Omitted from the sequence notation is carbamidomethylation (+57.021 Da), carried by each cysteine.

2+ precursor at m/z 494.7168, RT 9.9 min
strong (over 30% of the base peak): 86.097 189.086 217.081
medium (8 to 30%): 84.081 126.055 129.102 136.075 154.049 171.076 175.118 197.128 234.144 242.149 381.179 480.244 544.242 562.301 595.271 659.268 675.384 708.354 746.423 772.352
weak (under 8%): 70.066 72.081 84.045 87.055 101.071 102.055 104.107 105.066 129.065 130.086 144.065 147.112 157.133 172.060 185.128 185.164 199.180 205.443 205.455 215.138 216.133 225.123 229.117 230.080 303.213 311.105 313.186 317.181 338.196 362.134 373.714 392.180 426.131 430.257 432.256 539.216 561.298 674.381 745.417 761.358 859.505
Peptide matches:
#1 SELDYM(+15.99)SK (confidence 99%)
PTMs: oxidation on M6; Theoretical neutral mass: 987.4219 Da; Precursor error: -2.9 ppm; Explained intensity: 63%; Bonds covered: 6 of 7; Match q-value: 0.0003; From protein: Titin (Ttn, A2ASS6); Taxon: Mus musculus; Observed mass: 987.419 Da
Annotated peaks: 86.097: immonium L/I, 189.086: a2, 217.081: b2, 708.354: y6-CH4SO, 659.268: y5, 772.352: y6, 544.242: y4, 595.271: y5-CH4SO, 480.244: y4-CH4SO, 234.144: y2, 136.075: immonium Y, 129.102: y1-H2O, 381.179: y3, 84.081: immonium K-NH3, 102.055: immonium E, 317.181: y3-CH4SO, 392.180: int LDY, 84.045: immonium E-H2O, 147.112: y1, 426.131: int DYM(+15.99), 216.133: y2-H2O, 229.117: int LD, 130.086: y1-NH3, 311.105: int YM(+15.99), 539.216: int LDYM(+15.99)
Another precursor seems to contribute: GALALEEKR, 2+, precursor 493.78. Ions: 129.065: b2, 175.118: y1, 242.149: b3, 303.213: y2, 313.186: b4, 432.256: y3, 561.298: y4, 674.381: y5, 745.417: y6

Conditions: This sample is of Mus musculus origin. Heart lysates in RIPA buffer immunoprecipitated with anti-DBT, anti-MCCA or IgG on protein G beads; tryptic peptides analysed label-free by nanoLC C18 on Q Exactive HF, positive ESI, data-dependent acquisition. Conditions of this sample: genotype: wild type; treatment: anti-MCCA antibody pull-down. The protein sample was treated with trypsin for digestion. Fragmentation | HCD.